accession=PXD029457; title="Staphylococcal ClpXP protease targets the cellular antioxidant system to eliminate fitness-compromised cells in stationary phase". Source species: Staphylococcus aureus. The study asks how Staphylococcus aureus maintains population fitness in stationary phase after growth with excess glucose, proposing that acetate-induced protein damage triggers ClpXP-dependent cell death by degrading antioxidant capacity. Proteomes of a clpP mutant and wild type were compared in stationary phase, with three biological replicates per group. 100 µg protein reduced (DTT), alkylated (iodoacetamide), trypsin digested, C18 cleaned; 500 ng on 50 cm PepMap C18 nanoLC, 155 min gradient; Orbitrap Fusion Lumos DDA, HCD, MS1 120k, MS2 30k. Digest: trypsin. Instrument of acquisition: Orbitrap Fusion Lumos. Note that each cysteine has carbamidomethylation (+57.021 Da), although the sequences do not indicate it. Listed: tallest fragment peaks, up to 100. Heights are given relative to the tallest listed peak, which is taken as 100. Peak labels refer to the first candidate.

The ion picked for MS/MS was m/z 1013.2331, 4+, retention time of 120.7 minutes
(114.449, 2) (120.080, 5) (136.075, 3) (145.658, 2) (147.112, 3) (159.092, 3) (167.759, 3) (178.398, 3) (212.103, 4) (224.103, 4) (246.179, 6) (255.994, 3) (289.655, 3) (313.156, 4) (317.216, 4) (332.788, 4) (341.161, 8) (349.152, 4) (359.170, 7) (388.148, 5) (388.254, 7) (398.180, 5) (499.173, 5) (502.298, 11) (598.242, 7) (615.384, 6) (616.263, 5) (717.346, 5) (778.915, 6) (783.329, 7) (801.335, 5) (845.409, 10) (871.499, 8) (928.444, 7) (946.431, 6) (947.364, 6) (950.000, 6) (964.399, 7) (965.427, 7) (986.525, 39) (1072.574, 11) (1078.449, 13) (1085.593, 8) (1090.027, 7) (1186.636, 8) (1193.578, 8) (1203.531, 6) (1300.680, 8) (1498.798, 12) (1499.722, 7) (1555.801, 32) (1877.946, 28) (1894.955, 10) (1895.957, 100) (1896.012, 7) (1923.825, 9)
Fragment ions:
120.080	imm. F
136.075	imm. Y
147.112	y1
159.092	imm. W
212.103	internal NP
246.179	y2
317.216	y3
341.161	internal PGW
349.152	internal NAY
388.148	internal SN[Deamidated]GQ
388.254	y4
398.180	internal PGWG
499.173	b5-H2O
502.298	y5
598.242	b6-H2O
615.384	y6
616.263	b6
783.329	b8-H2O
801.335	b8
871.499	y8
947.364	b9-NH3
964.399	b9
986.525	y9
1078.449	b10
1085.593	y10
1186.636	y11
1193.578	y22-NH3(2+)
1300.680	y12
1498.798	y14
1555.801	y15
1877.946	y18-H2O
1895.957	y18
Candidate peptides:
1. ESN[Deamidated]GQVNAYNPSGASGLFQTMPGWGPTNTVDQQINAAVK - 75%
2. ESNGQ[Deamidated]VNAYNPSGASGLFQTMPGWGPTNTVDQQINAAVK - 10%
3. none of these - 15%
These differ only in where the modification sits.
Observed mass: 4048.903 Da